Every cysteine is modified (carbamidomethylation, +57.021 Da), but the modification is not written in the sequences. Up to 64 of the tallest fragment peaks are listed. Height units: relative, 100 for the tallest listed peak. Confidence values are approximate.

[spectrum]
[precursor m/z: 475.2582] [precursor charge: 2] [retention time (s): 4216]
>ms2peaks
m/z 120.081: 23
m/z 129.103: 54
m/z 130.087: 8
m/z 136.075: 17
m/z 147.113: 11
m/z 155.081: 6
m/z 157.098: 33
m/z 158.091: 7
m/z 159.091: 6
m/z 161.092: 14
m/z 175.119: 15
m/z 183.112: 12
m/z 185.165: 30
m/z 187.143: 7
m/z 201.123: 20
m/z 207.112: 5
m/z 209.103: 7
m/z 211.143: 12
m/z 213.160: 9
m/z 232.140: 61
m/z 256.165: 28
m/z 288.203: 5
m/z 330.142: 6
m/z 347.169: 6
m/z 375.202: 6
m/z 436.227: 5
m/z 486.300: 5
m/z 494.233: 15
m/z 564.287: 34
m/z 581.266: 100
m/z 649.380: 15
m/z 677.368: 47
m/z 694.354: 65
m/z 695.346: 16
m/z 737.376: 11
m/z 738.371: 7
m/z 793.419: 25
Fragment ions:
581.266 → y5
694.354 → y6
232.140 → y2
129.103 → a2
157.098 → b2
185.165 → int VI-CO
256.165 → b3
793.419 → y7
120.081 → Imm-F
201.123 → int IS
175.119 → y1
494.233 → y4
183.112 → int IS-H2O
213.160 → int VI
158.091 → y1-NH3
330.142 → y3-NH3
347.169 → y3
First choice: GVVISFDGR, very strong, 99%
Modified residues: none | Chemical formula: C42H68N12O13 | Precursor mass error: -1.1 ppm | Matched intensity: 67% | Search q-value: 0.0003 | Taxon: Rattus norvegicus

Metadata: Biological source: Rattus norvegicus. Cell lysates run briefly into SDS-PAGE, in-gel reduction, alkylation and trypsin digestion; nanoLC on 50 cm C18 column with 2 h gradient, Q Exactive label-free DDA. Recorded for this sample: material: neonatal cardiomyocyte and sympathetic neuron co-culture cells; treatment: co-culture with sympathetic stellate neurons. Proteolysis: trypsin. Note that the instrument was Q Exactive.